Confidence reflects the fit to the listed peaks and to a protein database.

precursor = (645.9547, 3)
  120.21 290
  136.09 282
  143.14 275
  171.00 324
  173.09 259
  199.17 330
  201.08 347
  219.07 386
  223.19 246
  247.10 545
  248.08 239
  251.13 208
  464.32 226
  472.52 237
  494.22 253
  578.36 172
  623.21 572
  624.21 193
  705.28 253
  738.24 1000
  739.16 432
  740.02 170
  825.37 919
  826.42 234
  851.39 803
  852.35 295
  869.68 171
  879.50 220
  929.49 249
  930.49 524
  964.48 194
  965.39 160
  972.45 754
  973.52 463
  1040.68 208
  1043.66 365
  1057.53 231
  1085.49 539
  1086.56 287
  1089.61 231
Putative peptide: FRYQDDFLLDESECR
Confidence: highly likely
Alternative assignments: nothing close
Mass error: -2.4 ppm; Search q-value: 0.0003; Species: Mus musculus; Order taken from the database: F1-D6, S12-R15
Matched peaks: {"738.24": "y6", "825.37": "b6", "851.39": "y7", "972.45": "b7", "623.21": "y5", "1085.49": "b8", "973.52": "b7 isotope", "739.16": "y6 isotope", "852.35": "y7 isotope", "1086.56": "b8 isotope", "136.09": "immonium Y", "494.22": "y4", "826.42": "b6 isotope", "964.48": "y8", "624.21": "y5 isotope", "578.36": "b4-NH3"}

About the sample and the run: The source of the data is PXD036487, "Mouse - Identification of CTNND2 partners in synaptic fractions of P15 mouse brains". The biological source of the sample is Mus musculus. The sample: strain: Swiss; material: brain synaptic membrane fraction; time: postnatal day 15. For digestion, trypsin was used. Setup: Orbitrap Fusion, HCD. Fragments were measured at unit resolution, so match them within 0.5 m/z.